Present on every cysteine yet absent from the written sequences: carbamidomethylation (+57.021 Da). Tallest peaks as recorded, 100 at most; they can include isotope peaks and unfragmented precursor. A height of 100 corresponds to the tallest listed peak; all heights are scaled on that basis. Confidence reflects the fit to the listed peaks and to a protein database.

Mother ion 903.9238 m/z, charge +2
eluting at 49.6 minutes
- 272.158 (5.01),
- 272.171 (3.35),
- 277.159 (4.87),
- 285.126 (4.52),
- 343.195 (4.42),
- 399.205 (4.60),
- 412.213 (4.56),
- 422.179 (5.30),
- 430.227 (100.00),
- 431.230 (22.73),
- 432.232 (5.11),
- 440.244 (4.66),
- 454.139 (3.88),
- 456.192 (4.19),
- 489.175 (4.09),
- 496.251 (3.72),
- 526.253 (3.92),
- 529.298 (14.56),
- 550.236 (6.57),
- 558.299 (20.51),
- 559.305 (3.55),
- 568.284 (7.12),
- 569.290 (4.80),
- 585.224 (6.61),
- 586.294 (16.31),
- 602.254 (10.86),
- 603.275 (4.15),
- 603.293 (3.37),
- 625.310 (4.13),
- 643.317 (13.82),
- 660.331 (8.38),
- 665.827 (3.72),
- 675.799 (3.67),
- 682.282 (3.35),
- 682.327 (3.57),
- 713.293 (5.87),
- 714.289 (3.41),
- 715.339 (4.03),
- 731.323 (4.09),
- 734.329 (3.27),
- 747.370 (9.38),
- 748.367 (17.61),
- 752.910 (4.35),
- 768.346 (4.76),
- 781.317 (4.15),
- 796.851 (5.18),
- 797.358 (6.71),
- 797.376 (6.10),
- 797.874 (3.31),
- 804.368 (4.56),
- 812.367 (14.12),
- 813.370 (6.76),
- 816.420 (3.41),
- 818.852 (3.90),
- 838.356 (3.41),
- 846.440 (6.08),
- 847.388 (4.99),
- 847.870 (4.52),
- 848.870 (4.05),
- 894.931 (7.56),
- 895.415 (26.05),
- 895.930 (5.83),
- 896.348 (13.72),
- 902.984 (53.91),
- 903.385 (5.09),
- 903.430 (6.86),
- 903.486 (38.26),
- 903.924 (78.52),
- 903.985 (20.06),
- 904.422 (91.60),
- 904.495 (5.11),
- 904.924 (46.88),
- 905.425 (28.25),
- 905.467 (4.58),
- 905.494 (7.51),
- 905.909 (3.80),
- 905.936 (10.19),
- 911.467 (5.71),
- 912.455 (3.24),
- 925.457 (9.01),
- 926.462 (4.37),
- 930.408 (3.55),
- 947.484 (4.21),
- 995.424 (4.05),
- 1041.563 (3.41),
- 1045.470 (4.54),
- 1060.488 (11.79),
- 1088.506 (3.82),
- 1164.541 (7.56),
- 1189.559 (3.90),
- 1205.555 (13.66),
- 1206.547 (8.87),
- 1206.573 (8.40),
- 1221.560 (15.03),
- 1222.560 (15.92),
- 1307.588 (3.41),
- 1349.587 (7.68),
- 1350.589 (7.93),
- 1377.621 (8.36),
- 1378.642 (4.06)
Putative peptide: LTGAGWGGCTVSMVPADK - 99%
Molecular formula: C77H123N21O25S2; Theoretical neutral mass: 1805.8440 Da; Backbone bonds with an ion: 12 of 17; From protein: N-acetylgalactosamine kinase (GALK2, Q01415); Residues: 399-416
Peak labels: {"272.158": "b3", "343.195": "b4", "399.205": "int MVPA", "412.213": "y4-H2O", "430.227": "y4", "431.230": "y4+i", "432.232": "y4+2i", "529.298": "y5", "558.299": "a6", "559.305": "a6+i", "568.284": "b6-H2O", "569.290": "b6-H2O+i", "586.294": "b6", "625.310": "b7-H2O", "643.317": "b7", "660.331": "y6", "682.327": "b8-H2O", "747.370": "y7", "768.346": "y15²⁺", "796.851": "y16²⁺", "797.358": "y16²⁺+i", "846.440": "y8", "847.388": "y17²⁺", "894.931": "precursor-H2O²⁺", "895.415": "precursor-NH3²⁺", "903.924": "precursor²⁺", "904.422": "precursor²⁺+i", "904.924": "precursor²⁺+2i", "905.425": "precursor²⁺+3i", "947.484": "y9", "1060.488": "b11", "1164.541": "y11", "1221.560": "y12", "1222.560": "y12+i", "1377.621": "b14"}
Apparently also in the isolation window: GIGMNEPLVDCEGYPR (2+), giving y2 272.171, b6 602.254, y7 896.348, b9 911.467, y8 995.424, y10 1205.555

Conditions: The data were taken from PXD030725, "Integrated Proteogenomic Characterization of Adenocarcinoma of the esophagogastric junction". Source organism: Homo sapiens. Experimental condition: material: esophagogastric junction tissue. The protein sample was treated with trypsin for digestion. The mass spectrometer was autoflex.